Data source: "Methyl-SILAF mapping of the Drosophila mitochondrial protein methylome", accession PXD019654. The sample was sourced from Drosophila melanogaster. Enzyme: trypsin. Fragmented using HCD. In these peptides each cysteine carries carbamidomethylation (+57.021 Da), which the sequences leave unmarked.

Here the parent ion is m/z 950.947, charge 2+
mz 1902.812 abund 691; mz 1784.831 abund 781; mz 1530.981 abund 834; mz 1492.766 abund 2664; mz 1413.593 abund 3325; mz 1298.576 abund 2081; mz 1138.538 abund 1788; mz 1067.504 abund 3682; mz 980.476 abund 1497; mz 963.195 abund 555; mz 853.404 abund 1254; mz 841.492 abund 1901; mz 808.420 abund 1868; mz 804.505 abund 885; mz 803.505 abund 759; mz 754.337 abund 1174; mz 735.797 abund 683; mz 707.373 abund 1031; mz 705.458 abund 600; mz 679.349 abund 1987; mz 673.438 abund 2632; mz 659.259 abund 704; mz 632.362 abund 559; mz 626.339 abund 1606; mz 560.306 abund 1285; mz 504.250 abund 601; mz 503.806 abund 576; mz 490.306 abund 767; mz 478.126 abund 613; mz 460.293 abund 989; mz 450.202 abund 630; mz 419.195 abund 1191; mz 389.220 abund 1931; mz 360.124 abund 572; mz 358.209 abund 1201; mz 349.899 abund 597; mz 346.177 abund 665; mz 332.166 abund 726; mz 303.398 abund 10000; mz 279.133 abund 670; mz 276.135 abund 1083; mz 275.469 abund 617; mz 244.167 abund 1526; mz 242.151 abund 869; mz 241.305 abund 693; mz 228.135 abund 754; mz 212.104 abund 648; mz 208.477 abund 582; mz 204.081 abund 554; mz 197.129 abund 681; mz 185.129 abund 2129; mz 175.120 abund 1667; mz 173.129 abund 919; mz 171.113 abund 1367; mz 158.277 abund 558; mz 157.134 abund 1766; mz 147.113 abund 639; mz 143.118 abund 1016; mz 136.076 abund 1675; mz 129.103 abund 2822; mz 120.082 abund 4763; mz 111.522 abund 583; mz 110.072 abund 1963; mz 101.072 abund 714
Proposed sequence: ALFGVDCASGDTFTTNPK
Conf.: firm
Modifications: only the fixed ones; Formula: C82H125N21O29S; Theoretical neutral mass: 1899.8673 Da; Bonds covered: 13 of 17; Protein: Elongation factor G, mitochondrial (mEFG1, Q9VM33); Species: Drosophila melanogaster; Order taken from the database: A1-L2, F3-G4, G10-D11
Labelled peaks:
120.082	imm F
129.103	y1-H2O
147.113	y1
157.134	a2
185.129	b2
244.167	y2
358.209	y3
389.220	b4
419.195	internal-FGVD
560.306	y5
707.373	y6
808.420	y7
980.476	y9
1067.504	y10
1138.538	y11
1298.576	y12
1413.593	y13